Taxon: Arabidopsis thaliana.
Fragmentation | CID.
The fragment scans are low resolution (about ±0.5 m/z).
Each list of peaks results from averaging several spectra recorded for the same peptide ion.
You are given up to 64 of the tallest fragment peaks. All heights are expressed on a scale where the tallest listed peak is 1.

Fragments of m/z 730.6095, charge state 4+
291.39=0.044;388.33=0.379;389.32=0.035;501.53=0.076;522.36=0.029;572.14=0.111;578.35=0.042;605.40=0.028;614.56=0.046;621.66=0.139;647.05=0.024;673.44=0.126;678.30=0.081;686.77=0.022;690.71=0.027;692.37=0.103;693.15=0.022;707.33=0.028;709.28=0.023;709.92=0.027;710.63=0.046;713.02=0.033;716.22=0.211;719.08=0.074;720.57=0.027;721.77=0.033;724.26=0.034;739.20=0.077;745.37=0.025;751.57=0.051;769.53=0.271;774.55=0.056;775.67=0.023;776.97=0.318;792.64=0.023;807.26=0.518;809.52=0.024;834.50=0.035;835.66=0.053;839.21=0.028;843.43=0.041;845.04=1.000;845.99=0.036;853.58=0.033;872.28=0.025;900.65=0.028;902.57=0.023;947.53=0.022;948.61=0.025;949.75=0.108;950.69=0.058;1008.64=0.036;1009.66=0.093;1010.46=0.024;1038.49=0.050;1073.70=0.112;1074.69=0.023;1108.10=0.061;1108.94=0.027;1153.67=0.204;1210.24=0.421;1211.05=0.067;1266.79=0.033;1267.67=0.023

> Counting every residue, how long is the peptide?
Its length is 21 residues.

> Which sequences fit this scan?
[iTRAQ4plex]-YNGVFQEC[Carbamidomethyl]C[Carbamidomethyl]QAEDK[iTRAQ4plex]GAC[Carbamidomethyl]LLPK[iTRAQ4plex]
Chance of being right: 99%

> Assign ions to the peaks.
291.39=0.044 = y1;388.33=0.379 = y2;389.32=0.035 = y2 isotope;501.53=0.076 = y3;522.36=0.029 = none;572.14=0.111 = b8²⁺;578.35=0.042 = b4;605.40=0.028 = none;614.56=0.046 = y4;621.66=0.139 = none;647.05=0.024 = none;673.44=0.126 = none;678.30=0.081 = none;686.77=0.022 = none;690.71=0.027 = none;692.37=0.103 = none;693.15=0.022 = none;707.33=0.028 = none;709.28=0.023 = none;709.92=0.027 = y10²⁺;710.63=0.046 = none;713.02=0.033 = none;716.22=0.211 = b10²⁺;719.08=0.074 = none;720.57=0.027 = none;721.77=0.033 = none;724.26=0.034 = none;739.20=0.077 = none;745.37=0.025 = none;751.57=0.051 = b11²⁺;769.53=0.271 = none;774.55=0.056 = y5;775.67=0.023 = y5 isotope;776.97=0.318 = none;792.64=0.023 = none;807.26=0.518 = none;809.52=0.024 = y12²⁺;834.50=0.035 = none;835.66=0.053 = none;839.21=0.028 = none;843.43=0.041 = none;845.04=1.000 = none;845.99=0.036 = none;853.58=0.033 = b6;872.28=0.025 = none;900.65=0.028 = none;902.57=0.023 = y7;947.53=0.022 = none;948.61=0.025 = none;949.75=0.108 = none;950.69=0.058 = none;1008.64=0.036 = none;1009.66=0.093 = b14²⁺;1010.46=0.024 = none;1038.49=0.050 = none;1073.70=0.112 = b16²⁺;1074.69=0.023 = none;1108.10=0.061 = none;1108.94=0.027 = none;1153.67=0.204 = b17²⁺;1210.24=0.421 = b18²⁺;1211.05=0.067 = none;1266.79=0.033 = b19²⁺;1267.67=0.023 = none

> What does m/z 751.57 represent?
The peak at m/z 751.57 is the ion b11²⁺, which here means the first 11 residues (YNGVFQECCQA), charge 2+.

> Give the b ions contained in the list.
b4, b6, b8, b10, b11, b14, b16, b17, b18 and b19.

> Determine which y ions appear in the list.
y1, y2, y3, y4, y5, y7, y10 and y12.